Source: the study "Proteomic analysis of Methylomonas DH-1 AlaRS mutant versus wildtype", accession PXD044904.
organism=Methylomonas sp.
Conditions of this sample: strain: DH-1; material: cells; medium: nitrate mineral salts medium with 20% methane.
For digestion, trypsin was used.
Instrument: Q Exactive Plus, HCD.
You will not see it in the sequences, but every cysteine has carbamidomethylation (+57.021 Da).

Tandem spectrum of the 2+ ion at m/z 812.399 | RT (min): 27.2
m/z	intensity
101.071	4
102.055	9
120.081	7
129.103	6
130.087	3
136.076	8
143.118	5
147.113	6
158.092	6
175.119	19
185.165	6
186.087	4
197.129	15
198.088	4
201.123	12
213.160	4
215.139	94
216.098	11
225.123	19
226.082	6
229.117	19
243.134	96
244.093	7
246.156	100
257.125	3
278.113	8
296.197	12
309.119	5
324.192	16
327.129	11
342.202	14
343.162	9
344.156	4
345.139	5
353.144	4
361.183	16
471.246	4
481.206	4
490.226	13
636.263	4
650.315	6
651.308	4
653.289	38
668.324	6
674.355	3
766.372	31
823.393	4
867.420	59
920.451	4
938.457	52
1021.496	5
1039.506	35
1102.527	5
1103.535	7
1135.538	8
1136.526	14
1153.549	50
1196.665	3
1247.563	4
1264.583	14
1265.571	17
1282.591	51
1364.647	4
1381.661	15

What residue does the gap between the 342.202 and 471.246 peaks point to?
The gap is 129.044, which matches glutamate (E), residue mass 129.043.

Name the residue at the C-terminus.
Residue: arginine (R).

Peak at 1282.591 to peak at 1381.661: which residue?
That is a gap of 99.070, so it matches valine (V) (residue mass 99.068).

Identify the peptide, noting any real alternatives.
ELVENTATLYEDAR (near certain)

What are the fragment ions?
102.055 → a1
136.076 → Imm-Y
158.092 → y1-NH3
175.119 → y1
185.165 → int(LV-CO)
198.088 → int(NT-H2O)
201.123 → int(VE-CO)
213.160 → int(LV)
215.139 → a2
216.098 → int(NT)
225.123 → b2-H2O
226.082 → int(EN-H2O)
229.117 → int(VE)
243.134 → b2
244.093 → int(EN)
246.156 → y2
324.192 → b3-H2O
327.129 → int(ENT-H2O)
342.202 → b3
343.162 → int(VEN)
344.156 → y3-NH3
345.139 → int(ENT)
361.183 → y3
471.246 → b4
490.226 → y4
636.263 → y5-NH3
653.289 → y5
668.324 → b6-H2O
766.372 → y6
867.420 → y7
920.451 → y8-H2O
938.457 → y8
1021.496 → y9-H2O
1039.506 → y9
1135.538 → y10-H2O
1136.526 → y10-NH3
1153.549 → y10
1264.583 → y11-H2O
1265.571 → y11-NH3
1282.591 → y11
1381.661 → y12

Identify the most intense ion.
The ion y2 gives the peak at m/z 246.156; it corresponds to the last 2 residues (AR), charge 1+.

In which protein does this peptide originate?
IMP dehydrogenase (A1356_02605, A0A291ILN7, Methylomonas koyamae), residues 682 to 695.